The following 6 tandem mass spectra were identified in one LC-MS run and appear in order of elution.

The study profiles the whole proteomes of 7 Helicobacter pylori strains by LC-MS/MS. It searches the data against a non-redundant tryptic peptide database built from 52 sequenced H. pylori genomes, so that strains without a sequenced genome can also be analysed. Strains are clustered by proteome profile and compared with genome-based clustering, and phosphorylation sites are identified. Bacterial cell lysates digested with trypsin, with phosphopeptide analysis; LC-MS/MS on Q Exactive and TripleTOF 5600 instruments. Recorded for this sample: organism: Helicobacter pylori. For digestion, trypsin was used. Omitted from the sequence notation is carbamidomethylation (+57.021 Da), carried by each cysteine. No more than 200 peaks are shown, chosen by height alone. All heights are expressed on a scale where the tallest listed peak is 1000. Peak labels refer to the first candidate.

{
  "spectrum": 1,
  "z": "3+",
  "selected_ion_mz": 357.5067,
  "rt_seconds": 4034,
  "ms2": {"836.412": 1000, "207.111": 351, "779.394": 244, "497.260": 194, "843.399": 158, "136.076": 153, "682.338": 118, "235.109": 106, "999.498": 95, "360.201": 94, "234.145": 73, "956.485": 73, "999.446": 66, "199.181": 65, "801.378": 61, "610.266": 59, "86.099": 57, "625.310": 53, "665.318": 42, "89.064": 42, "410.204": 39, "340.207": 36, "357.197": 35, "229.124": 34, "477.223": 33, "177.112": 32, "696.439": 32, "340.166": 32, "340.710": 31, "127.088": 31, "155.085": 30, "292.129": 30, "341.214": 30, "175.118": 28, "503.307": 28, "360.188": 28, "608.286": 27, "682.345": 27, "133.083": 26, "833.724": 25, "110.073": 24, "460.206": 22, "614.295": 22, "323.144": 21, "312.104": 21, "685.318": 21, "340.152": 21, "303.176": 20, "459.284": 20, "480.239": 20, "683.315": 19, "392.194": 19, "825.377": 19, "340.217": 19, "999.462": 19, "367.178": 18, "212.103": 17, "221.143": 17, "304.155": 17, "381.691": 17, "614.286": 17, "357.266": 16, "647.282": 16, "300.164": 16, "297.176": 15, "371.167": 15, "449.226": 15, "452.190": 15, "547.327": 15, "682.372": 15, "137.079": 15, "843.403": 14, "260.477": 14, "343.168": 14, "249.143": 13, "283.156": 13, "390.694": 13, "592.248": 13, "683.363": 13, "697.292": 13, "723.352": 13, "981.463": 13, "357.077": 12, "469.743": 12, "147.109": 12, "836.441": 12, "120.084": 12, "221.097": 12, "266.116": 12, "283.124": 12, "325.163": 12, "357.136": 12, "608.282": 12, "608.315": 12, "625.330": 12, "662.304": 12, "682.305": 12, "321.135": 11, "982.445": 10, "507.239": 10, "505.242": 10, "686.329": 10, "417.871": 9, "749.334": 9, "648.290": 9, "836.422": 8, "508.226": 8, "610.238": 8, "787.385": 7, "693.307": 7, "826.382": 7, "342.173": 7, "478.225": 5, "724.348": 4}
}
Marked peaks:
  110.073 imm H
  136.076 imm Y
  137.079 imm Y 13C
  175.118 y1
  207.111 a2
  212.103 int GPG
  235.109 b2
  292.129 b3
  303.176 y2
  323.144 int GQH
  343.168 y3-NH3
  360.201 y3
  371.167 b4-H2O
  381.691 y7-NH3 2+
  410.204 y8-NH3 2+
  477.223 int PGQHG
  478.225 int PGQHG 13C
  480.239 y4-NH3
  497.260 y4
  608.286 y5-NH3
  625.310 y5
  665.318 y6-NH3
  682.338 y6
  693.307 b7-H2O
  779.394 y7
  836.412 y8
  982.445 y9-NH3
  999.462 y9
Best match: AYGPGQHGQR - 0.99

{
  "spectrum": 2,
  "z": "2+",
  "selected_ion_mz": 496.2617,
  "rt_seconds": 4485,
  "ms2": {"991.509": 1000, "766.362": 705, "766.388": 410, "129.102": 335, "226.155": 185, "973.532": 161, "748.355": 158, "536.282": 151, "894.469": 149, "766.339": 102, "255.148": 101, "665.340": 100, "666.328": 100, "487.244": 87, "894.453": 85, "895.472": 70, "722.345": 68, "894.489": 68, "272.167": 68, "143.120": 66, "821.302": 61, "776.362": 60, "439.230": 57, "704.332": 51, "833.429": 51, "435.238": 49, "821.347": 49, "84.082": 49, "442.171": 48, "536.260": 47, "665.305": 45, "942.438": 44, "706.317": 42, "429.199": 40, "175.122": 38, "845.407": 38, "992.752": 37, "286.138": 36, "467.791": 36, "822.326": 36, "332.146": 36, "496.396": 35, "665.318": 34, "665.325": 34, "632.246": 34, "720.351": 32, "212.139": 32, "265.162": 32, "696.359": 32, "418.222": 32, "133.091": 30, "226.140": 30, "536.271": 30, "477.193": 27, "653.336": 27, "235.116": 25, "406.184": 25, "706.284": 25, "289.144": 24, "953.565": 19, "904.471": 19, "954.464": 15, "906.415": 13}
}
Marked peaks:
  84.082 imm K-NH3
  175.122 y1
  226.155 b2
  255.148 y2-NH3
  272.167 y2
  332.146 int TET
  435.238 y3
  439.230 y7-NH3 2+
  536.282 y4
  665.325 y5
  720.351 b6
  748.355 y6-H2O
  766.362 y6
  894.469 y7
  895.472 y7 13C
Best match: PKTETYPR - 0.99

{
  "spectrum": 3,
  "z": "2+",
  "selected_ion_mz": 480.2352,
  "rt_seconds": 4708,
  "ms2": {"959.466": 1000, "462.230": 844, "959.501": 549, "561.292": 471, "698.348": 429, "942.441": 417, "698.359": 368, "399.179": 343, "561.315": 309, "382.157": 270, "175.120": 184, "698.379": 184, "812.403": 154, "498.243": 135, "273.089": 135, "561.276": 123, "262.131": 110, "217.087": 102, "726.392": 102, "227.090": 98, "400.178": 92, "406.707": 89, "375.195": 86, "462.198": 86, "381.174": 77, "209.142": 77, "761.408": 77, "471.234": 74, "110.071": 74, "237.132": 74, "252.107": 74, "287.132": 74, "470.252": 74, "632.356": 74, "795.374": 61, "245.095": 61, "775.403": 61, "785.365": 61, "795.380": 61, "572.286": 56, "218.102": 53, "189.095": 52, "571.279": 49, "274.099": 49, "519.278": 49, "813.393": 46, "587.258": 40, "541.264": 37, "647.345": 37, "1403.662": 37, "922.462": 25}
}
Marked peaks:
  110.071 imm H
  175.120 y1
  245.095 b2-NH3
  287.132 y2-NH3
  375.195 y3
  381.174 b3-H2O
  382.157 b3-NH3
  399.179 b3
  400.178 b3 13C
  406.707 y7 2+
  462.230 y4
  470.252 a4
  471.234 prec-H2O 2+
  498.243 b4
  561.292 y5
  698.359 y6
  785.365 b7
  795.374 y7-NH3
  812.403 y7
  959.466 prec
Best match: FNHVSAER - 0.99

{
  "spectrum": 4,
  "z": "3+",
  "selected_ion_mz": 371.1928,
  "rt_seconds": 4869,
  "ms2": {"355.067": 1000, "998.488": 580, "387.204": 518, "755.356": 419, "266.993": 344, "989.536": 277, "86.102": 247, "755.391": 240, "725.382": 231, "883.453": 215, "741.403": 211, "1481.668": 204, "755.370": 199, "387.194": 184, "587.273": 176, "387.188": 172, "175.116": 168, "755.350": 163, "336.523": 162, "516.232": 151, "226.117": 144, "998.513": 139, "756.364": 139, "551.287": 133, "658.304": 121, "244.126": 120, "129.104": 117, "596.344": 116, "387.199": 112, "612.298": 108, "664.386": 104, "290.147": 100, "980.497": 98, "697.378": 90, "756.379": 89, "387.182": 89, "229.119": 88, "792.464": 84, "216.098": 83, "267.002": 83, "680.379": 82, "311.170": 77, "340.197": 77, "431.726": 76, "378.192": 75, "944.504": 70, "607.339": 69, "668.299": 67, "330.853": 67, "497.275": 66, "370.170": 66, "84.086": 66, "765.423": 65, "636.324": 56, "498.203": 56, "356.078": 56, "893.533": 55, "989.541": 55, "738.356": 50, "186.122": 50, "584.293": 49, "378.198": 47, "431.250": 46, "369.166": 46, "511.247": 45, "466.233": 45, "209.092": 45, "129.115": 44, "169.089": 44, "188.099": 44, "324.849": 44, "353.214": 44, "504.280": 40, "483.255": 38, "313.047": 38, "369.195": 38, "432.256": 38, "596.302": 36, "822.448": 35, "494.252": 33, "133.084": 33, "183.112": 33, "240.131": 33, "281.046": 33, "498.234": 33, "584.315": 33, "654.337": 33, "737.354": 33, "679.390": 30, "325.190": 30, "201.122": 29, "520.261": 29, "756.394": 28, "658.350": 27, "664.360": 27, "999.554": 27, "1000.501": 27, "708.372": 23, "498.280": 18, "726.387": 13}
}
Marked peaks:
  129.115 imm R
  175.116 y1
  201.122 a2
  229.119 b2
  290.147 y2
  369.195 y3-H2O
  378.192 y7 2+
  387.199 y3
  498.234 y4-H2O
  516.232 y4
  587.273 y5
  596.344 b6
  658.304 y6
  725.382 b7
  726.387 b7 13C
  737.354 y7-H2O
  738.356 y7-NH3
  755.370 y7
  756.379 y7 13C
  822.448 b8
  883.453 y8
  980.497 y9-H2O
  998.488 y9
Best match: IDKPAAEPDR - 0.99

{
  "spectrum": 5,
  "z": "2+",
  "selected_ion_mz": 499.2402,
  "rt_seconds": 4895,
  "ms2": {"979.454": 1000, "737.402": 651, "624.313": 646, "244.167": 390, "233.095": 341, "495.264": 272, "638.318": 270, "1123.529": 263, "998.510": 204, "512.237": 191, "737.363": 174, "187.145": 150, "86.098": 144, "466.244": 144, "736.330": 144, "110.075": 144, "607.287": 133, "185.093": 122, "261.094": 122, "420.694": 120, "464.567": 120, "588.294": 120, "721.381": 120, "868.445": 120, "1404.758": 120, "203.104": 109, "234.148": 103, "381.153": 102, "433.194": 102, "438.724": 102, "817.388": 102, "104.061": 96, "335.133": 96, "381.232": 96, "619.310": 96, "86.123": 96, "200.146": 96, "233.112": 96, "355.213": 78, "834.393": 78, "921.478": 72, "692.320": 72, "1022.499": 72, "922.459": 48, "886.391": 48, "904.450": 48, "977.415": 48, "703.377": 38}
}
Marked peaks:
  86.098 imm L/I
  110.075 imm H
  233.095 a2
  244.167 y2
  261.094 b2
  381.153 int ENH
  381.232 y3
  495.264 y4
  607.287 y5-NH3
  624.313 y5
  736.330 b6-H2O
  737.402 y6
  868.445 y7
Best match: EMLENHPK - 0.99

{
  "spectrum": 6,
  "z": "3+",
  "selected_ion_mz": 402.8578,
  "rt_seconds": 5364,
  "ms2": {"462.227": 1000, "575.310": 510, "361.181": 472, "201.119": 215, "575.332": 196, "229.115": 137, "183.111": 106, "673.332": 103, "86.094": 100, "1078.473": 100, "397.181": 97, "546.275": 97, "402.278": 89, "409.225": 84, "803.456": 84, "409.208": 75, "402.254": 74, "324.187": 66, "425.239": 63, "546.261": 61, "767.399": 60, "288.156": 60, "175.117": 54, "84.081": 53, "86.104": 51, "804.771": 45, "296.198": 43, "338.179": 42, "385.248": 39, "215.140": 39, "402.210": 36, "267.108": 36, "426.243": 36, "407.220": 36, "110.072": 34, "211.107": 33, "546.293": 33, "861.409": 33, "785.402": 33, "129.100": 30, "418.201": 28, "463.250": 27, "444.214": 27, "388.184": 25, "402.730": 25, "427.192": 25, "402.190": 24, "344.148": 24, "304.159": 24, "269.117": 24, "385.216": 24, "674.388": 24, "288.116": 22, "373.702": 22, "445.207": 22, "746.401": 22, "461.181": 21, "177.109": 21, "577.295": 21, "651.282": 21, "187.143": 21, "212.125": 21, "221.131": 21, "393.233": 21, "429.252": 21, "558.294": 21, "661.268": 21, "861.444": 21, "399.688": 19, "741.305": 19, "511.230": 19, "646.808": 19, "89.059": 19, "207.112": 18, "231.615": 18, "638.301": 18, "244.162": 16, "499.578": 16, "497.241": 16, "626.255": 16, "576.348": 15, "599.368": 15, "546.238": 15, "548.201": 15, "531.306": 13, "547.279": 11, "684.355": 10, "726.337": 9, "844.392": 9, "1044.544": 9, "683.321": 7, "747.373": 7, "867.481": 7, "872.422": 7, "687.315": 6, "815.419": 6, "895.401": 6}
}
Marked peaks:
  84.081 imm K-NH3
  86.094 imm L/I
  110.072 imm H
  175.117 y1
  338.179 y2
  373.702 y6 2+
  397.181 prec-NH3 3+
  399.688 b7 2+
  409.225 y3
  461.181 b4
  511.230 y8 2+
  546.275 y4
  547.279 y4 13C
  746.401 y6
  844.392 y7-NH3
  861.409 y7
  1078.473 y9
Best match: KGCDSLHAYR - 0.90